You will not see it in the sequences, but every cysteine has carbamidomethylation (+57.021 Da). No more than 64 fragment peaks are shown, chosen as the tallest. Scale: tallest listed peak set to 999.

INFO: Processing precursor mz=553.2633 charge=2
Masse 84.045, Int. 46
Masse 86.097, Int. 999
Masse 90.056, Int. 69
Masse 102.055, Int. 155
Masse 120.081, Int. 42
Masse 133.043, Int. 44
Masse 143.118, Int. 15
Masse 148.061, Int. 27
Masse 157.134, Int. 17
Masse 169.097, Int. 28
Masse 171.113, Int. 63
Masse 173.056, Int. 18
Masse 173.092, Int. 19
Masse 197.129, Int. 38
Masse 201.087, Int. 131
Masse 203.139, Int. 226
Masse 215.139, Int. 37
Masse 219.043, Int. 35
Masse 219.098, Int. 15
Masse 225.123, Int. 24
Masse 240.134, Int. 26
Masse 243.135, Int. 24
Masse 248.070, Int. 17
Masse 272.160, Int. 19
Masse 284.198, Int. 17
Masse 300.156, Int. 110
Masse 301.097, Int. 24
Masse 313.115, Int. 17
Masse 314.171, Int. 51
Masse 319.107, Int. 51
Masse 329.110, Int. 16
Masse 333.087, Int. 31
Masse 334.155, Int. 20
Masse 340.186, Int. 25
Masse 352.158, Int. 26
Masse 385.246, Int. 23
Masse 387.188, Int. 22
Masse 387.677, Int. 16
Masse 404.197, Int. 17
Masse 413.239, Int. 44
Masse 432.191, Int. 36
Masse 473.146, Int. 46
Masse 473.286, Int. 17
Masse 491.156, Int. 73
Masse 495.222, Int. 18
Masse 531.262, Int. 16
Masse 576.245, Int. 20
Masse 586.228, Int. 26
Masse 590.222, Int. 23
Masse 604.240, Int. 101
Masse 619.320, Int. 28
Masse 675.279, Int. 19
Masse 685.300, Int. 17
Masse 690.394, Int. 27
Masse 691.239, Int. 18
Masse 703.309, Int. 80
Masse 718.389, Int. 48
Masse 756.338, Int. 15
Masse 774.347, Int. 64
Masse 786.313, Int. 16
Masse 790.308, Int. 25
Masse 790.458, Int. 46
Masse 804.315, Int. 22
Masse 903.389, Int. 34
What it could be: {"GDCSAIVAEIA": "very strong, 99%"}
Formula: C45H76N12O18S
Calculated monoisotopic mass: 1104.5121 Da
Precursor mass error: -0.1 ppm
Intensity explained: 79%
Cleavages seen: 8 of 10
Protein match: C-phycocyanin beta subunit (cpcB, Q54714)
Residues: 151-161
Species: Synechocystis sp.
Specificity: one end was not made by the enzyme
Annotation:
immonium E-H2O	84.045
immonium L/I	86.097
y1	90.056
immonium E	102.055
immonium C(cam)	133.043
internal-VA-CO	143.118
internal-VA	171.113
b2	173.056
internal-AE-CO	173.092
internal-AE	201.087
y2	203.139
internal-EI-CO	215.139
internal-EI-H2O	225.123
internal-EI	243.135
internal-CS	248.070
internal-SAI	272.160
internal-AIV	284.198
internal-VAE	300.156
internal-CSA-H2O	301.097
y3-H2O	314.171
internal-CSA	319.107
b3	333.087
internal-IVAE	413.239
internal-CSAI	432.191
b5-H2O	473.146
b5	491.156
a6	576.245
b6-H2O	586.228
b6	604.240
b7-H2O	685.300
b7	703.309
b8-H2O	756.338
b8	774.347
b9	903.389

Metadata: The sample was obtained from Synechocystis sp. PCC 6803 substr. GT-I. Sample conditions: strain: PCC 6803 substrain GT-I; material: cells; medium: BG-11; setting: turbidostat photobioreactor, artificial day-night light regime, 7% CO2. Digest: trypsin. The instrument in this experiment was Q Exactive HF; ions were fragmented by HCD.